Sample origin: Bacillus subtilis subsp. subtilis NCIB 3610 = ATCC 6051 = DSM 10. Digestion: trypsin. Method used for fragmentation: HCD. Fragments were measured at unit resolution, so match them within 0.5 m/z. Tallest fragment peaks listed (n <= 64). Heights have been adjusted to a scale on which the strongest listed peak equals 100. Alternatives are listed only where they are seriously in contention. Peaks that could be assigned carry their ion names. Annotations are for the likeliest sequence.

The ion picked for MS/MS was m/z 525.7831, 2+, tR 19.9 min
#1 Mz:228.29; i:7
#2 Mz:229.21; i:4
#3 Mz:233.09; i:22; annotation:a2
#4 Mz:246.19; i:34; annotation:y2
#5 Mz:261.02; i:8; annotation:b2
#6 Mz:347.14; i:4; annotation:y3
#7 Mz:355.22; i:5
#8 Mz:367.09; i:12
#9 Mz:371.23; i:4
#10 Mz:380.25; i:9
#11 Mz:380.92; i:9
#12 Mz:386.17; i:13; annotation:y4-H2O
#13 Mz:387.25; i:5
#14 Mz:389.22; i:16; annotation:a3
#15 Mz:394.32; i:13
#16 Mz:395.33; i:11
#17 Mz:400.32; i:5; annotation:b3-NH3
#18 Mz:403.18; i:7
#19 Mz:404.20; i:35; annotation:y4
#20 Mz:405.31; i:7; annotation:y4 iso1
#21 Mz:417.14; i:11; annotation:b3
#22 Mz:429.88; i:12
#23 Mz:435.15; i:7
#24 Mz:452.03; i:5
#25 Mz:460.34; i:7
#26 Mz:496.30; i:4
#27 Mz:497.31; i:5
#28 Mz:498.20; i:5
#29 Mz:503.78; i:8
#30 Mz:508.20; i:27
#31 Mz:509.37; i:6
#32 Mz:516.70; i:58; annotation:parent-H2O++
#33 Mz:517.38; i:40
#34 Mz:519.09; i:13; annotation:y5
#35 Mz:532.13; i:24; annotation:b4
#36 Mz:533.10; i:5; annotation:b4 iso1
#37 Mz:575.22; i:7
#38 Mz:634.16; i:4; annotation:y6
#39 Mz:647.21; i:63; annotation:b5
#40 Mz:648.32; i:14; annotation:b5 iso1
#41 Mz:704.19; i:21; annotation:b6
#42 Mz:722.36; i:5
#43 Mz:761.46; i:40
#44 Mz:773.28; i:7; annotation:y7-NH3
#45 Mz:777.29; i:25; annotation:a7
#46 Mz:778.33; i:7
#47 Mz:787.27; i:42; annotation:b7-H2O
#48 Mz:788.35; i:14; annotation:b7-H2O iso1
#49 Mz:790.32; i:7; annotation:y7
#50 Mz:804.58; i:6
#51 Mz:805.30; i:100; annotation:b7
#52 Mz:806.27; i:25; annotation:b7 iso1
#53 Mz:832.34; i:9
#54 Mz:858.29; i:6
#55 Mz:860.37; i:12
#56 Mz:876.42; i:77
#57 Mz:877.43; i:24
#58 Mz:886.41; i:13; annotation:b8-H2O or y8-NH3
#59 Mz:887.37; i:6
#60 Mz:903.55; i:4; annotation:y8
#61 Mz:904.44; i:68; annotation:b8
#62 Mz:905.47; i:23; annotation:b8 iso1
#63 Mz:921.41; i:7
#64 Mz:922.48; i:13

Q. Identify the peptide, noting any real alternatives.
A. FIRDDGTVK (very high)

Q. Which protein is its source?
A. RNA polymerase sigma-F factor (sigF, P07860), residues 100 to 108.

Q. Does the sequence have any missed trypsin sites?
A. Cleavage did not occur after R3; the total is 1.

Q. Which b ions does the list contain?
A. b2, b3, b4, b5, b6, b7 and b8.

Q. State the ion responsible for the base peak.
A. That's b7 at m/z 805.30, in other words the first 7 residues (FIRDDGT), charge 1+.